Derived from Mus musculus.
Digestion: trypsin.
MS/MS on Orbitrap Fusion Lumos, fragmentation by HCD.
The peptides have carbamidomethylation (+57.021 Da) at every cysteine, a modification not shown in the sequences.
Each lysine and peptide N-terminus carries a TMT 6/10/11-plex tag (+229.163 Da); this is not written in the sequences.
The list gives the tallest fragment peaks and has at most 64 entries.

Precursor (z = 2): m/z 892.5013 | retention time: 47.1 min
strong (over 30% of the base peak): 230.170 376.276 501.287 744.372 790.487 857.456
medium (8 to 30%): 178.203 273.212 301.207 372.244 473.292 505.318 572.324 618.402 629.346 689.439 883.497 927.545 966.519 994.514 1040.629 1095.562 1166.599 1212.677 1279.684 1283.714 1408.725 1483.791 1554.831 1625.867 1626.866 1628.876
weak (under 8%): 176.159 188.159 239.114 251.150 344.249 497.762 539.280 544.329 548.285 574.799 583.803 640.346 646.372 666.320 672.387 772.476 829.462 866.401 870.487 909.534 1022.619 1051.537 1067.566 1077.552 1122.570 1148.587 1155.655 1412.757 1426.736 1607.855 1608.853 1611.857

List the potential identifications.
AAEAGDLHTALEK, firm

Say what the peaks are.
whole tag: 230.170
internal-HT: 239.114
internal-LH: 251.150
a(1): 273.212
b(1): 301.207
a(2): 344.249
b(2): 372.244
y(1): 376.276
a(3): 473.292
b(8) 2+: 497.762
b(3): 501.287
y(2): 505.318
b(9)-H2O 2+: 539.280
a(4): 544.329
b(9) 2+: 548.285
b(4): 572.324
b(10)-H2O 2+: 574.799
b(10) 2+: 583.803
y(3): 618.402
b(5): 629.346
b(11) 2+: 640.346
y(4): 689.439
b(6): 744.372
y(5)-H2O: 772.476
y(5): 790.487
a(7): 829.462
b(7): 857.456
prec-H2O 2+: 883.497
y(6)-H2O: 909.534
y(6): 927.545
a(8): 966.519
b(8): 994.514
y(7)-H2O: 1022.619
y(7): 1040.629
a(9): 1067.566
b(9)-H2O: 1077.552
b(9): 1095.562
b(10)-H2O: 1148.587
y(8): 1155.655
b(10): 1166.599
y(9): 1212.677
b(11): 1279.684
y(10): 1283.714
b(12): 1408.725
y(11): 1412.757
y(12): 1483.791

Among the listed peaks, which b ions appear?
b1, b2, b3, b4, b5, b6, b7, b8, b9, b10, b11 and b12.

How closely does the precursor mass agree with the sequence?
Against the calculated m/z of 892.5014, the error is -0.1 ppm.

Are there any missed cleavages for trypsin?
None were missed.

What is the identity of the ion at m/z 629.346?
m/z 629.346 is assigned as b(5), that is, the first 5 residues (AAEAG), charge 1+.